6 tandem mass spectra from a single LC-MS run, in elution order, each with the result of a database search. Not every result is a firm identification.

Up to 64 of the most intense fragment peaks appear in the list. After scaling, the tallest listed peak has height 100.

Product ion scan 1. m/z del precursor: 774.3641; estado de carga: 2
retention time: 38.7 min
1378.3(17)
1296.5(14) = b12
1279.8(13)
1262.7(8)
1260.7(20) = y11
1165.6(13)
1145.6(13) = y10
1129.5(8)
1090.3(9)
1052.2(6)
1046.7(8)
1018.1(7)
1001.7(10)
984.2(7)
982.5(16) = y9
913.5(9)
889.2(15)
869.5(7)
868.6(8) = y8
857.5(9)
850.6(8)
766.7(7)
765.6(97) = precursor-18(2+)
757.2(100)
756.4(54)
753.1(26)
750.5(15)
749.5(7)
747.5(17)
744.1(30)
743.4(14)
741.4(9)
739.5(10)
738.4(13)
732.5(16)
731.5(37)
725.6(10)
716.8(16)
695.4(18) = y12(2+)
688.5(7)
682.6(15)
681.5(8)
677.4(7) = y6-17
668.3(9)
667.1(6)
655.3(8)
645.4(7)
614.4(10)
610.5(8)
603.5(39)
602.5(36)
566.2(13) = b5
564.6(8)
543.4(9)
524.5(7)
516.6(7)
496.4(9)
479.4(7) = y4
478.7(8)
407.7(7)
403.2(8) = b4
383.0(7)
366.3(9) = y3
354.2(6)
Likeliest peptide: SAEDYNSSNTLNVK(+6) (confidence 0.99)
Matched intensity: 23%
Bond coverage: 8 of 13
Organism: Mus musculus

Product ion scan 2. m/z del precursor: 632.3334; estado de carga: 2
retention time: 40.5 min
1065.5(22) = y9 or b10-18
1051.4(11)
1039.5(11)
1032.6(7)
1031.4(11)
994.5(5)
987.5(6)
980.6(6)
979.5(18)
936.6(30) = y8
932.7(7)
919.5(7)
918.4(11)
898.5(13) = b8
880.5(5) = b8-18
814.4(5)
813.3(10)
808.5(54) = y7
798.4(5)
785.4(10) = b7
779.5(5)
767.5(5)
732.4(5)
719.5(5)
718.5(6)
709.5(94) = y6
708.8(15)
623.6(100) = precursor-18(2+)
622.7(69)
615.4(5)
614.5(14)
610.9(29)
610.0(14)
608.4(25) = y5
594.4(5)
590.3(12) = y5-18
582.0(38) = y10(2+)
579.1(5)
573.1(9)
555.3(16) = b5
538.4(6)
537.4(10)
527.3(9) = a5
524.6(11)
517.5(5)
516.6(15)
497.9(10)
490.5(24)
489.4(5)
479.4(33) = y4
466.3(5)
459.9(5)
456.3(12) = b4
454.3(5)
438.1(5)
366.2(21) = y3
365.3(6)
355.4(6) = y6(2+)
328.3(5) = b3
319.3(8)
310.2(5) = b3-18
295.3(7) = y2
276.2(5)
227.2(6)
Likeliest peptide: TPEQVTEIANR(+6) (confidence 0.99)
Matched intensity: 54%
Bond coverage: 8 of 10
Organism: Mus musculus

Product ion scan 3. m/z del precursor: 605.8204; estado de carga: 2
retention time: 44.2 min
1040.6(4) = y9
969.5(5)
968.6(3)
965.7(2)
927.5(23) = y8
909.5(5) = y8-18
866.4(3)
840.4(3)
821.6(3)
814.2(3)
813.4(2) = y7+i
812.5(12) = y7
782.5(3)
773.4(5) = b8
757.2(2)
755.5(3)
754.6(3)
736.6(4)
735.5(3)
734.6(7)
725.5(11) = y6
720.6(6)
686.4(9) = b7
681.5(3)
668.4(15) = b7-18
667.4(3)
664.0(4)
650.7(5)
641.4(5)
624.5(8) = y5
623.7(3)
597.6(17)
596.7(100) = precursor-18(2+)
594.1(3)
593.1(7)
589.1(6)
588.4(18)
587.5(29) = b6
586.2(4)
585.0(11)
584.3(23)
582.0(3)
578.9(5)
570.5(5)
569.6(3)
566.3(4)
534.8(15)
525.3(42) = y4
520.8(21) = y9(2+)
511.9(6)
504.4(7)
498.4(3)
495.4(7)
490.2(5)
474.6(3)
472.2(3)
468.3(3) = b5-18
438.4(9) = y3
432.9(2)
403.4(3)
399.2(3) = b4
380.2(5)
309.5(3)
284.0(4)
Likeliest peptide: GIIDSTVSEQR(+6) (confidence 0.99)
Matched intensity: 55%
Bond coverage: 7 of 10
Organism: Mus musculus

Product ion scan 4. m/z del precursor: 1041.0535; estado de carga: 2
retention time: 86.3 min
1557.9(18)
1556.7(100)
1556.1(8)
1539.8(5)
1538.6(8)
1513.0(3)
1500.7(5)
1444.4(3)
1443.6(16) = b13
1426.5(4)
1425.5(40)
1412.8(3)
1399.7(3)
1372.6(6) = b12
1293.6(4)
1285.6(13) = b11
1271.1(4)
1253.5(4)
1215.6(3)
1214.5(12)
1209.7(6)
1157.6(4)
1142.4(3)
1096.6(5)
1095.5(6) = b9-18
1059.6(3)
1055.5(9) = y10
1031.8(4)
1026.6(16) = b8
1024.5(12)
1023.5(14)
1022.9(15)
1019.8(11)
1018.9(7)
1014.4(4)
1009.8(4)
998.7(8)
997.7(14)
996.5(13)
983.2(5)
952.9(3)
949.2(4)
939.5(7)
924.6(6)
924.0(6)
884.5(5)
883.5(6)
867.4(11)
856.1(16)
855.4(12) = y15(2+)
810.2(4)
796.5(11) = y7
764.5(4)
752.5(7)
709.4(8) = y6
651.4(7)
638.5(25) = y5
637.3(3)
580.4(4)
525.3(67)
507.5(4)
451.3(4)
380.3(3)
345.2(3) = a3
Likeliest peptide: THK(+6)MNVR(+6)FSATSAPSC(cam)LR(+6) (confidence 0.30) or AYKMSQSISVTLGKDIPSR (confidence 0.05) or something else (confidence 0.65)

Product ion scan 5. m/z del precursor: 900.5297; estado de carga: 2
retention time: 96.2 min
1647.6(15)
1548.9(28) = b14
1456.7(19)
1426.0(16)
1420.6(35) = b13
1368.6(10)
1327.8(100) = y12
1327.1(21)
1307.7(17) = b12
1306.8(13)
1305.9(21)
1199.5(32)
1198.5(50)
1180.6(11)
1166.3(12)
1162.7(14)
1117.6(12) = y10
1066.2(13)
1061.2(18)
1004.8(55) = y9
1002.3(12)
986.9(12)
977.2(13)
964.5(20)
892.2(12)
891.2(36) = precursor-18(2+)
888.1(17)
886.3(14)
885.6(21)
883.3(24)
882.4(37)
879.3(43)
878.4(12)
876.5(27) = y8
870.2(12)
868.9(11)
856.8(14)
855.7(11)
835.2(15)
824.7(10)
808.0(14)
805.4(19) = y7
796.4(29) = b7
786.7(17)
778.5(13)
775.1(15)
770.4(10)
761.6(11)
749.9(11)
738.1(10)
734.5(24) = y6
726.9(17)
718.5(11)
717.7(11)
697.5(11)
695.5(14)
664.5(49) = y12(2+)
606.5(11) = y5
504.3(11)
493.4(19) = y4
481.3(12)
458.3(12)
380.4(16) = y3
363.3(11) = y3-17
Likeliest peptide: ETLEPLIQAAQLLQVK(+6) (confidence 0.99)
Matched intensity: 39%
Bond coverage: 10 of 15
Organism: Mus musculus

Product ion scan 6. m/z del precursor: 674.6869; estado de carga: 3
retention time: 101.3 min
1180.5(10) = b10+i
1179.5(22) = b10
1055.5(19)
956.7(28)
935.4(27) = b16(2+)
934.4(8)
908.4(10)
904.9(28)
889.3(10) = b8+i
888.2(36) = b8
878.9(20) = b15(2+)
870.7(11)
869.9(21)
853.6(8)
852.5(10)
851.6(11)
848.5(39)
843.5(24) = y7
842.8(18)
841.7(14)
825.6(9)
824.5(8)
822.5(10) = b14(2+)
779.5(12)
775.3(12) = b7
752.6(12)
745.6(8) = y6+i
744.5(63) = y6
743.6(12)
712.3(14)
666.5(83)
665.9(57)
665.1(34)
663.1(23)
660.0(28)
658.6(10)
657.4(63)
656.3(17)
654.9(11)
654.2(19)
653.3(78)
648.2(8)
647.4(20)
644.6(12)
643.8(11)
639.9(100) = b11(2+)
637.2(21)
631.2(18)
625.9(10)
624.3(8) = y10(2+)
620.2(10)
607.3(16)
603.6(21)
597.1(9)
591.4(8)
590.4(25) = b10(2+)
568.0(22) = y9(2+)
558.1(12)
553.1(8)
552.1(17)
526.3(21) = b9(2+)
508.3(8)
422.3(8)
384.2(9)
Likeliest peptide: APEVSQYIYQVYDSILK(+6) (confidence 0.85) or something else (confidence 0.15)
Matched intensity: 31%
Bond coverage: 8 of 16
Organism: Mus musculus

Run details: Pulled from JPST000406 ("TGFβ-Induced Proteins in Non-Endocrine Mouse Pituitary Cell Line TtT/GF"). Sampled organism(s): Mus musculus. Recorded for this sample: strain: TtT/GF; material: cultured cells; silac mix: vehicle (light) and TGFβ (heavy); fraction: fraction 3. Proteins were proteolysed with trypsin. The mass spectrometer was LTQ Orbitrap. MS2 resolution: low (0.5 m/z tolerance).